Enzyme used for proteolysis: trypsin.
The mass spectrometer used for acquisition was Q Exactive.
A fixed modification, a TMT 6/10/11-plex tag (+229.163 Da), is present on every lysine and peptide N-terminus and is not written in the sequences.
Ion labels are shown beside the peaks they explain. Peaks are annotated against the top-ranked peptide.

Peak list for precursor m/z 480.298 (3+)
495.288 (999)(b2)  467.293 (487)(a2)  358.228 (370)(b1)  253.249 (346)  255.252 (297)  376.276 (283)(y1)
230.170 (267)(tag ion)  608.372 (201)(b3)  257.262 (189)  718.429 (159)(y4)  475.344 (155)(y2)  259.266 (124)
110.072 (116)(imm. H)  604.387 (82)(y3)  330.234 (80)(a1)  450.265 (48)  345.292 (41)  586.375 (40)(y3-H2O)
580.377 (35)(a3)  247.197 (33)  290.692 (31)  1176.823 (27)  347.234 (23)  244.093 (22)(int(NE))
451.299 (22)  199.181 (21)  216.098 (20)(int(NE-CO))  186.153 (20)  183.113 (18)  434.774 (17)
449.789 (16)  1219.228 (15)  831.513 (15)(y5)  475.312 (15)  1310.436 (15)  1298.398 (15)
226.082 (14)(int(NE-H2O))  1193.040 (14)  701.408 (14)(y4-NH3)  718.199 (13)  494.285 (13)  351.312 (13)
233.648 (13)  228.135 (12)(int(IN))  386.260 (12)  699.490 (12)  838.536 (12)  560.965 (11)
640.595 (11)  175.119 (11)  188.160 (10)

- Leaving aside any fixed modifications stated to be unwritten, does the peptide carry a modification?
  No modifications to list.

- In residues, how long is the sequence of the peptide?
  8 residues.

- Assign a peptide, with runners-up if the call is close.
  QHLINEVK
Confidence in the match: firm, 99%
Other candidates: n/a

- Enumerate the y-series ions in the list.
  y1, y2, y3, y4 and y5.

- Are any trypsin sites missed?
  No, none.

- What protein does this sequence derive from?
  T-complex protein 1 subunit zeta 2 (KIW84_036264, A0A9D4Y537, Pisum sativum), residues 423 to 430.